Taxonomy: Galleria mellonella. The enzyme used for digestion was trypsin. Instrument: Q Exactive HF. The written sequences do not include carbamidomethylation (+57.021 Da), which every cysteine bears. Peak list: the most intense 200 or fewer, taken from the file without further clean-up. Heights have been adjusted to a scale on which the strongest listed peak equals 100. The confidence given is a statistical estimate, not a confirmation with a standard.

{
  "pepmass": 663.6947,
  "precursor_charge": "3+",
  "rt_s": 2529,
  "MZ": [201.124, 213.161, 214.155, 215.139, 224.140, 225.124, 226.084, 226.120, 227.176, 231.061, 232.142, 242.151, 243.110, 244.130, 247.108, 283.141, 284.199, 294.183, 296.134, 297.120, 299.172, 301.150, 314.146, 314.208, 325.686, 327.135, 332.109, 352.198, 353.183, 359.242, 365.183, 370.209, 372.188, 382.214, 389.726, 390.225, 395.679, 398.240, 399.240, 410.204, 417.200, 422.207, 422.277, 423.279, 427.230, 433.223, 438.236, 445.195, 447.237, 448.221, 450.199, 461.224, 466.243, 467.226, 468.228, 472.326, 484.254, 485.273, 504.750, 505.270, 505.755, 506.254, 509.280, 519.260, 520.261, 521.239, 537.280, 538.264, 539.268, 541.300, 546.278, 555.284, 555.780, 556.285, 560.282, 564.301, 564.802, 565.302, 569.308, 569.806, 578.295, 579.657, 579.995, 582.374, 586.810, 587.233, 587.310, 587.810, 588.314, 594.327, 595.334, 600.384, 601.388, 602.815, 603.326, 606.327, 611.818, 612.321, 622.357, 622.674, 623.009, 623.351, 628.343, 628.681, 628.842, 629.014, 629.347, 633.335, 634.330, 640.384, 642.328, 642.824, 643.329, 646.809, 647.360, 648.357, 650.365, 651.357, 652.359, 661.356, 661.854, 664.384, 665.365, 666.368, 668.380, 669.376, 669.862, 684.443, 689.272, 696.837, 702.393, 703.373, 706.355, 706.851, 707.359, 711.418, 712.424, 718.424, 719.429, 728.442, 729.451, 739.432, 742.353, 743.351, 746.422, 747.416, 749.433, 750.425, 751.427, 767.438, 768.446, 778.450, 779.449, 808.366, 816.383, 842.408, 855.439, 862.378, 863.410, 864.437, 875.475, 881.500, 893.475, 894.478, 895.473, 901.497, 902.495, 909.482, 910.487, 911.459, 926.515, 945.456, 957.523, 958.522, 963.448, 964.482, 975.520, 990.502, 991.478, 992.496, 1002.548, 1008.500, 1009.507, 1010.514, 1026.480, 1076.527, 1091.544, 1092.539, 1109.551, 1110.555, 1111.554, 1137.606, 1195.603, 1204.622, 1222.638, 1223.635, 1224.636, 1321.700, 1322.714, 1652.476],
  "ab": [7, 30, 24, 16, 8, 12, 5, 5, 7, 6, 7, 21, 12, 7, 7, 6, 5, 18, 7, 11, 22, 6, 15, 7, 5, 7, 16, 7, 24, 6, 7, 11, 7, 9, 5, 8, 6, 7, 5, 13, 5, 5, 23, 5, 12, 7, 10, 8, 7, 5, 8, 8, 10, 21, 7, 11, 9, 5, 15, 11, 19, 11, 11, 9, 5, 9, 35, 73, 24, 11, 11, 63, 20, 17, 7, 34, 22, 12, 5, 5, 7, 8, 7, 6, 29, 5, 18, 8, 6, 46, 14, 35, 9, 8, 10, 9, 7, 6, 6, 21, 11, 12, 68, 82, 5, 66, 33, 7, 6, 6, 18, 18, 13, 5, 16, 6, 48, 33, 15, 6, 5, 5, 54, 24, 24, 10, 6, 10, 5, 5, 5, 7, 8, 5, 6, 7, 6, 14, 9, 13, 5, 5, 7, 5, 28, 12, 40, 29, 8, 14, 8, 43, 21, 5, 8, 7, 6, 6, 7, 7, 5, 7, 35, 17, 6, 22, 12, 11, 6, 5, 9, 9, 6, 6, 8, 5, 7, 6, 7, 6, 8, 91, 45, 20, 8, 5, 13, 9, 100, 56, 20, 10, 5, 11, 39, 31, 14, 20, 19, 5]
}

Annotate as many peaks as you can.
{"294.183": "y2", "422.277": "y3", "594.327": "y5", "665.365": "y6", "778.450": "y7", "389.726": "y7++", "893.475": "y8", "447.237": "y8++", "1008.500": "y9", "504.750": "y9++", "1109.551": "y10", "1222.638": "y11", "611.818": "y11++", "1321.700": "y12", "661.356": "y12++", "242.151": "b2", "370.209": "b3", "484.254": "b4", "555.284": "b5", "668.380": "b6", "767.438": "b7", "647.360": "y6-H2O", "875.475": "y8-H2O", "438.236": "y8-H2O++", "990.502": "y9-H2O", "991.478": "y9-NH3", "1091.544": "y10-H2O", "546.278": "y10-H2O++", "1204.622": "y11-H2O", "602.815": "y11-H2O++", "224.140": "b2-H2O", "225.124": "b2-NH3", "352.198": "b3-H2O", "353.183": "b3-NH3", "466.243": "b4-H2O", "467.226": "b4-NH3", "537.280": "b5-H2O", "538.264": "b5-NH3", "650.365": "b6-H2O", "651.357": "b6-NH3", "749.433": "b7-H2O", "750.425": "b7-NH3", "214.155": "a2", "213.161": "int(IV)", "215.139": "int(LT)", "231.061": "int(N[+0.9840]D)", "243.110": "int(QN)", "244.130": "int(DK)", "284.199": "int(AIV)", "299.172": "int(NAI)", "301.150": "int(GDK)", "314.146": "int(QNA)", "314.208": "int(VLT)", "332.109": "int(TN[+0.9840]D)", "372.188": "int(AGDK)", "398.240": "int(NAIV)", "427.230": "int(LQNA)", "445.195": "int(LTN[+0.9840]D)", "448.221": "int(GDKF)", "423.279": "y3 13C", "468.228": "b4-NH3 13C", "539.268": "b5-NH3 13C", "556.285": "b5 13C", "595.334": "y5 13C", "612.321": "y11++ 13C", "648.357": "y6-H2O 13C", "652.359": "b6-NH3 13C", "661.854": "y12++ 13C", "666.368": "y6 13C", "751.427": "b7-NH3 13C", "768.446": "b7 13C", "779.449": "y7 13C", "894.478": "y8 13C", "895.473": "y8 13C2", "1009.507": "y9 13C", "1010.514": "y9 13C2", "1092.539": "y10-H2O 13C", "1110.555": "y10 13C", "1111.554": "y10 13C2", "1223.635": "y11 13C", "1224.636": "y11 13C2", "1322.714": "y12 13C"}

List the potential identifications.
QLQNAIVLTN[+0.9840]DLAGDKFK
Estimated confidence: 99%
Next best: nothing close